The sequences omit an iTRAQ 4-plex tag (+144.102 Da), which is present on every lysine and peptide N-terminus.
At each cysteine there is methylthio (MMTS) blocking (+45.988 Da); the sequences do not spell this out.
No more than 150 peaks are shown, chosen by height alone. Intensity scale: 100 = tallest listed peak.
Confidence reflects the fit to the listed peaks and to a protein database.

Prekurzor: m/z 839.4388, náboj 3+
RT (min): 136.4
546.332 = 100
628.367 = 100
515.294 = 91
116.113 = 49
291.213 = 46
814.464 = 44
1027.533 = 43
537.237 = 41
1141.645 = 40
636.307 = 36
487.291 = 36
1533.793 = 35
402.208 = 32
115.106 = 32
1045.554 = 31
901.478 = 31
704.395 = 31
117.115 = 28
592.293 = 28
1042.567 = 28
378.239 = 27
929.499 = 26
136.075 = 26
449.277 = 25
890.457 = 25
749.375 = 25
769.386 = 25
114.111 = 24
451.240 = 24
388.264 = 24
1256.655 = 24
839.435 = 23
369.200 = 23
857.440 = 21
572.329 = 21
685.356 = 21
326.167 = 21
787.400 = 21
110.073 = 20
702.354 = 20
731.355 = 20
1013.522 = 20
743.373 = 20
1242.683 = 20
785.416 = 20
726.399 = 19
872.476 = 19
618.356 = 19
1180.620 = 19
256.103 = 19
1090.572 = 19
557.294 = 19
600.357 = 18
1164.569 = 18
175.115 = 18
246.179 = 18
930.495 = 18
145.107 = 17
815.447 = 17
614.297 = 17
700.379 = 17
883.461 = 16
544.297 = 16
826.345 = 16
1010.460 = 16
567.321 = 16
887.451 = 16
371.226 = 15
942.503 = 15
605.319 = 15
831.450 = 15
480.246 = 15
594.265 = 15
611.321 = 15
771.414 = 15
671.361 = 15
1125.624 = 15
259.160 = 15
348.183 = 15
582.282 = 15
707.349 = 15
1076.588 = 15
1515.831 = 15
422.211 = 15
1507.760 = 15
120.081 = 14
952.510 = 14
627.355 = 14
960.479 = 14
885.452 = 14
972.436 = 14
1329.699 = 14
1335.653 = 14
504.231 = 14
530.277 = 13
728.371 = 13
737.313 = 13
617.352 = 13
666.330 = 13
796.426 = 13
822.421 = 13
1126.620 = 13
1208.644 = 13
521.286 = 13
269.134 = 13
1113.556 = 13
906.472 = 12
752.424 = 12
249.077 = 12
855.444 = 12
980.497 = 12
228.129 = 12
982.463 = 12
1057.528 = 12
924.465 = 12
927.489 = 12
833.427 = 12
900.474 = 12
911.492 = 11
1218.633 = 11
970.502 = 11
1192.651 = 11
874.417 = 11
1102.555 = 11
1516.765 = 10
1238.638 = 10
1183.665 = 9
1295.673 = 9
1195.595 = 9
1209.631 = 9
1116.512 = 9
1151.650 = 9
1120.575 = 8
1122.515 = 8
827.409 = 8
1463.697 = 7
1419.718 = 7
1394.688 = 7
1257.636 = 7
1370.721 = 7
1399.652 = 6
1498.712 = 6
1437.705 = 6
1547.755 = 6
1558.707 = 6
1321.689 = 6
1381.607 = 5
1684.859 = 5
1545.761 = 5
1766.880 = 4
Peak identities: 291.213 -> y1 +K | 378.239 -> y2 +S | 449.277 -> y3 +A | 546.332 -> y4 +P | 704.395 -> y6 +SA | 833.427 -> y7 +E | 890.457 -> y8 +G | 1195.595 -> y11 +TGF | 402.208 -> b2 +EQ | 515.294 -> b3 +L | 628.367 -> b4 +L | 814.464 -> b5 +W | 901.478 -> b6 +S | 1045.554 -> b8 +SG | 1321.689 -> b10 +YL | 600.357 -> y5-17 | 815.447 -> y7-18 | 1113.556 -> y20-17^2 | 796.426 -> b5-18 | 883.461 -> b6-18 | 970.502 -> b7-18 | 1027.533 -> b8-18 | 487.291 -> a3 | 120.081 -> imm F | 136.075 -> imm Y | 145.107 -> intact tag | 114.111 -> reporter ion | 115.106 -> reporter ion | 116.113 -> reporter ion | 117.115 -> reporter ion
Leading candidate: EQLLWSSGYLTGFGESAPASK [secure, 99%]
Formula: C109[13C]6H174N26[15N]2O35 | Precursor mass error: +4.3 ppm | Bond coverage: 14 of 20 | Taxon: Acidithiobacillus ferrooxidans | Neutral mass: 2515.295 Da

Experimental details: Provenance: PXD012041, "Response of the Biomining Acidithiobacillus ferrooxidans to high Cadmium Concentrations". The biological source of the sample is Acidithiobacillus ferrooxidans ATCC 53993. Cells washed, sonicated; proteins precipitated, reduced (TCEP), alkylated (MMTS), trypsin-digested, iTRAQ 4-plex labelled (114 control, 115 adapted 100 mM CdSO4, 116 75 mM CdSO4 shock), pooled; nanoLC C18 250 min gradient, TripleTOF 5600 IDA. The sample: strain: ATCC 53993; material: cells; itraq mix: control (114), adapted to 100 mM CdSO4 (115), 60 min shock in 75 mM CdSO4 (116). The peptides come from proteins digested with trypsin. Analysis was carried out on TripleTOF 5600.